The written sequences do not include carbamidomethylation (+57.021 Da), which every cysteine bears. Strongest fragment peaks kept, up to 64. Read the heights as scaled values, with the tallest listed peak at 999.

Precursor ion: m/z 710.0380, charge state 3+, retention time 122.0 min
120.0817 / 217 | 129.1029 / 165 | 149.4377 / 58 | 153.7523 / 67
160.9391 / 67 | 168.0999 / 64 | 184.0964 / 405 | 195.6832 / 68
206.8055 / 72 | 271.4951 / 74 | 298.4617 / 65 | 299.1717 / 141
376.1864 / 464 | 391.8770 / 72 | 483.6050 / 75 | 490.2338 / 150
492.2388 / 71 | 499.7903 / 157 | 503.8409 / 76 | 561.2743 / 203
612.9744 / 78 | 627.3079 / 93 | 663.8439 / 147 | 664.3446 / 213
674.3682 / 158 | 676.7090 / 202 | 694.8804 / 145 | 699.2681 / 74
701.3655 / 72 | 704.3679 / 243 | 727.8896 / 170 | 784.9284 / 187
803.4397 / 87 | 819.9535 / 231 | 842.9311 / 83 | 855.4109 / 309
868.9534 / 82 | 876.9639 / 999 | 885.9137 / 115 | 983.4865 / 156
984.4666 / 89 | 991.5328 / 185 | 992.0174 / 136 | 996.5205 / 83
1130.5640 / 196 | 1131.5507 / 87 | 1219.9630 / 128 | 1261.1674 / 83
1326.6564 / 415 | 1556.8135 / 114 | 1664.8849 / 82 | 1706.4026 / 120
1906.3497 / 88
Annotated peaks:
m/z 120.0817: immonium F
m/z 129.1029: y1-H2O
m/z 168.0999: y3++
m/z 299.1717: NAL internal
m/z 376.1864: b2
m/z 490.2338: b3
m/z 492.2388: y8++
m/z 499.7903: b8++
m/z 561.2743: b4
m/z 627.3079: y5
m/z 663.8439: y11++
m/z 664.3446: y11++ M+1
m/z 674.3682: b5
m/z 694.8804: b11++
m/z 704.3679: p-NH3+++
m/z 727.8896: y12++
m/z 819.9535: y14++
m/z 855.4109: y7
m/z 876.9639: y15++
m/z 983.4865: y8
m/z 1130.5640: y9
m/z 1326.6564: y11
m/z 1664.8849: b13
Rank 1: FK(succ)NALKPVFQDLYESTK
Confidence: probable, 90%
Modifications: succinylation on K2 | Bonds covered: 12 of 16 | Protein: Ketol-acid reductoisomerase, mitochondrial (ILV5, P06168) | Precursor neutral mass: 2127.092 Da | Cleavage: one end was not made by the enzyme | Order taken from the database: F1-K2, P7-V8, S15-K17

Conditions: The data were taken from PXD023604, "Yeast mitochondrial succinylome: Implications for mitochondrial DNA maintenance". Organism(s): Saccharomyces cerevisiae. The sample: material: mitochondria (mitoplasts); genotype: wild type; extract: anti-succinyllysine enrichment. Proteolytic enzyme: trypsin. MS2 spectra: HCD, acquired on LTQ Orbitrap Elite.